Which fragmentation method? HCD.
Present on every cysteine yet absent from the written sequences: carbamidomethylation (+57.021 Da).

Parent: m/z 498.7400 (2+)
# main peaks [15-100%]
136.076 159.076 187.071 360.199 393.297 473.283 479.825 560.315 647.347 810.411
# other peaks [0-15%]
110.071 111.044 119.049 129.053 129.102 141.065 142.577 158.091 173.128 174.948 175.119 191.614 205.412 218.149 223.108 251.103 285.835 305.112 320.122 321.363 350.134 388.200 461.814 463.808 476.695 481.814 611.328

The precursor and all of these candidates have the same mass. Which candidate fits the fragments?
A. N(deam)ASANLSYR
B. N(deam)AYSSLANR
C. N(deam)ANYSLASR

Candidate B, N(deam)AYSSLANR. Matches (b and y ions) = 3 for A, 8 for B and 3 for C.

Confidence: 99%
Assignments: 136.076: immonium Y, 158.091: y1-NH3, 159.076: a2, 175.119: y1, 187.071: b2, 223.108: internal YS-CO, 251.103: internal YS, 350.134: b3, 360.199: y3, 473.283: y4, 560.315: y5, 647.347: y6, 810.411: y7